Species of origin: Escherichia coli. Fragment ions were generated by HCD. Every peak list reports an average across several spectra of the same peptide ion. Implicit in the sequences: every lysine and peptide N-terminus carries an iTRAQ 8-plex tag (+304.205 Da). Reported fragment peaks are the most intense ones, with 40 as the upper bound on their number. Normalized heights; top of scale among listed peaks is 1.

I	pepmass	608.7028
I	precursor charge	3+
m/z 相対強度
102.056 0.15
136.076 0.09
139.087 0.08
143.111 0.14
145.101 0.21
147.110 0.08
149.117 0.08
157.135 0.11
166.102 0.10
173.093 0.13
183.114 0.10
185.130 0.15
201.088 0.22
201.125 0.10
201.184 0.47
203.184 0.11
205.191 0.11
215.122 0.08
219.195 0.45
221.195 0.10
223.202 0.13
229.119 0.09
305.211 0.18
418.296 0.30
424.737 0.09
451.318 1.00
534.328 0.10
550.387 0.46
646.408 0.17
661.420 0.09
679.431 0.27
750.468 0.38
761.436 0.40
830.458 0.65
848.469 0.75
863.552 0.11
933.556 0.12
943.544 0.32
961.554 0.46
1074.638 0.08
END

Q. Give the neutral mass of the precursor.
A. 1823.087 Da. Working: subtract the proton mass 1.00728 from the m/z, then multiply by 3.

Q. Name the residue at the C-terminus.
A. Residue: lysine (K).

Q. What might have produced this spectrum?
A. LDLDSIIAEVK
How sure: confident, 99%

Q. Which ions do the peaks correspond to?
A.
451.32 → y1
848.47 → b5
830.46 → b5-H2O
961.55 → b6
550.39 → y2
761.44 → b4
750.47 → y4
943.54 → b6-H2O
418.30 → b1
679.43 → y3
201.09 → internal-AE
305.21 → whole tag
646.41 → b3
185.13 → internal-IA
102.06 → immonium E
173.09 → internal-AE-CO
933.56 → a6
157.14 → internal-IA-CO
863.55 → y5
183.11 → internal-SI-H2O
201.13 → internal-SI
661.42 → y3-H2O
229.12 → internal-DL
1074.64 → b7